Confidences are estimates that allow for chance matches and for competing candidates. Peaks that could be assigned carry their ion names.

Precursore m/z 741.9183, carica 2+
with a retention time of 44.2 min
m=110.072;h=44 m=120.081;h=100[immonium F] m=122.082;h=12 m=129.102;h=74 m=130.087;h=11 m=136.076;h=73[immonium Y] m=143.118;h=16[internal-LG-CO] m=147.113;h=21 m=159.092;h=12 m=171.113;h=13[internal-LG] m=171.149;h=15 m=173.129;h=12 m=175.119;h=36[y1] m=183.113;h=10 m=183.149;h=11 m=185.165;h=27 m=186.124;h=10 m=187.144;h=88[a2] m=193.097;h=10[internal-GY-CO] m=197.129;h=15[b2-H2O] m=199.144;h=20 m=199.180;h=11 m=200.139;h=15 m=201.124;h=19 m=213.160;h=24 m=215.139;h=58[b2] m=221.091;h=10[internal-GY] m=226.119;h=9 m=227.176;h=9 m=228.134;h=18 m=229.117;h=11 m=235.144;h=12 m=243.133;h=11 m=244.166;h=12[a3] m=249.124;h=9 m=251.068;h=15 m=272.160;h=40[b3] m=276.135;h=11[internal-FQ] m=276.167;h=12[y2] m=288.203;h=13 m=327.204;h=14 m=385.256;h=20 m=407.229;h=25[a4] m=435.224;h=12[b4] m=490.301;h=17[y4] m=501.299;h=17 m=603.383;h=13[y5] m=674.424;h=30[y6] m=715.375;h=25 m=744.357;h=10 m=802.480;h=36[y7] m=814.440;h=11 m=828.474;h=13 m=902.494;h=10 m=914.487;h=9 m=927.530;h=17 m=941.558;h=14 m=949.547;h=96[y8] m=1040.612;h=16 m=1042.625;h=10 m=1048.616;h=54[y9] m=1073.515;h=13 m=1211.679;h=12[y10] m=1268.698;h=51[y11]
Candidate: TLGYVFQAITLTR
Confidence: 99%
Chemical formula: C69H111N17O19; Bonds covered: 10 of 12; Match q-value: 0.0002; Observed mass: 1481.822 Da

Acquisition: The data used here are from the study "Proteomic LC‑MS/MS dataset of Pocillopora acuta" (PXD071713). Organism of origin: Pocillopora acuta. Sample details: material: whole larvae (pool of 10); time: stage 4 settler. The proteins underwent trypsin digestion. Note that the data were acquired on Q Exactive HF with HCD fragmentation.